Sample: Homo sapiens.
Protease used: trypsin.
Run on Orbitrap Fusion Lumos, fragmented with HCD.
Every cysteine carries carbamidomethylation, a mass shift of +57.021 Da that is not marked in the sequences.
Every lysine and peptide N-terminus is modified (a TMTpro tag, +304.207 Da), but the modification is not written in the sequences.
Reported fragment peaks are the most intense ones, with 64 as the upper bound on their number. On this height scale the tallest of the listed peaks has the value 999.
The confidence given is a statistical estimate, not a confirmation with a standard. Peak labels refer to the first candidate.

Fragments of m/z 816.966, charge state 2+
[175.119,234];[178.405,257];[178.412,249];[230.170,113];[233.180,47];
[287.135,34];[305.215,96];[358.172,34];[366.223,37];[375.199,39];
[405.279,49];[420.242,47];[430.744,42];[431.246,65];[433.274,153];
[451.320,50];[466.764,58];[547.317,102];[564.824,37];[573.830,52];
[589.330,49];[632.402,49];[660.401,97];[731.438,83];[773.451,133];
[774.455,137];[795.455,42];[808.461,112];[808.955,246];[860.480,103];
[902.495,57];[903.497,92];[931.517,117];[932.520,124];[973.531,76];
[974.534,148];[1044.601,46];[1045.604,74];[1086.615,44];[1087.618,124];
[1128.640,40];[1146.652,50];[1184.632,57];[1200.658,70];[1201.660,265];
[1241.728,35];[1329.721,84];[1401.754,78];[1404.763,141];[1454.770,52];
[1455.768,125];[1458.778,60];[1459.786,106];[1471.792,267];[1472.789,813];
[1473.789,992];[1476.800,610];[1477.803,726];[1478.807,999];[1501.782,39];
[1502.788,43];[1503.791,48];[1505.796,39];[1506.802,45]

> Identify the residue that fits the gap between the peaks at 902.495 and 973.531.
The step is 71.036; alanine (A) has residue mass 71.037 and matches it.

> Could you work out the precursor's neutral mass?
1631.917 Da; that is (m/z − 1.00728) times 2.

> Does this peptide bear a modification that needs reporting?
The answer is no.

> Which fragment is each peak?
175.12 is y1 +R, 375.20 is y3 +AE, 589.33 is y5 +TL, 773.45 is y7 +AI, 902.50 is y8 +E, 973.53 is y9 +A, 1086.62 is y10 +L, 1200.66 is y11 +N, 433.27 is b1 +Q, 547.32 is b2 +N, 660.40 is b3 +L, 731.44 is b4 +A, 860.48 is b5 +E, 931.52 is b6 +A, 1044.60 is b7 +I, 287.14 is y2-17, 358.17 is y3-17, 405.28 is a1, 632.40 is a3, 305.22 is tag ion, 932.52 is b6 13C

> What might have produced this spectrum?
- QNLAEAITLAER	0.99

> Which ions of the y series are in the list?
y1, y3, y5, y7, y8, y9, y10 and y11.

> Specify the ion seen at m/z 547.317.
Peak m/z 547.317 -> b2: the first 2 residues (QN), charge 1+.

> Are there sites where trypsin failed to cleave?
None present.